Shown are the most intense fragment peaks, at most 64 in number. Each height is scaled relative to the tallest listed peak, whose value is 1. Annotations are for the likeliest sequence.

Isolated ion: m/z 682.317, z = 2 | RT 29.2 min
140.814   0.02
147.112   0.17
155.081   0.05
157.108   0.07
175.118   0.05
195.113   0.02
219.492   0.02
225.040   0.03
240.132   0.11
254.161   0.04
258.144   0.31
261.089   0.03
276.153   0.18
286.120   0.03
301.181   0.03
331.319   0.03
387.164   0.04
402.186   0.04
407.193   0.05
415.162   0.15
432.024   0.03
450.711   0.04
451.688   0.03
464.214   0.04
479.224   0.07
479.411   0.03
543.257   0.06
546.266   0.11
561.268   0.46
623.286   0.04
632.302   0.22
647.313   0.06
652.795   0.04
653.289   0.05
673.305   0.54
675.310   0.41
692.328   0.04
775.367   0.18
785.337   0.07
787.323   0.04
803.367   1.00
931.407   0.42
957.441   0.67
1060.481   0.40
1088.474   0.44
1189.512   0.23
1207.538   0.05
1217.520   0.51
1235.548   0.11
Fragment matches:
803.367 b6
957.441 b8
673.305 parent-H2O++
1217.520 b10
561.268 y5
1088.474 b9
675.310 b5
1060.481 a9
258.144 y2-H2O
1189.512 y10-H2O
775.367 a6
276.153 y2
147.112 y1
415.162 internal PGME
546.266 b4
479.224 b8++
543.257 y5-H2O
647.313 a5
155.081 internal PG
1207.538 y10
407.193 y3
450.711 b7++
254.161 b2
402.186 b6++
464.214 y4
261.089 internal ME
286.120 internal PGM
Peptide: RPYEEQPGMEK
Assignment confidence: very high, 99%
Elemental formula: C58H90N16O20S | Share of listed intensity explained: 81% | Bonds covered: 9 of 10 | Observed mass: 1362.619 Da | Order not fixed by the main ion series: Y3-E4

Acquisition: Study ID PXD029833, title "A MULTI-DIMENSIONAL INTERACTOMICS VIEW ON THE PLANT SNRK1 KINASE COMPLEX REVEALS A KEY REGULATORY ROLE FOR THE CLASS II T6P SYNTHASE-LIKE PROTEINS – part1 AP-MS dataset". Sample: Arabidopsis thaliana. The proteins were cleaved with trypsin.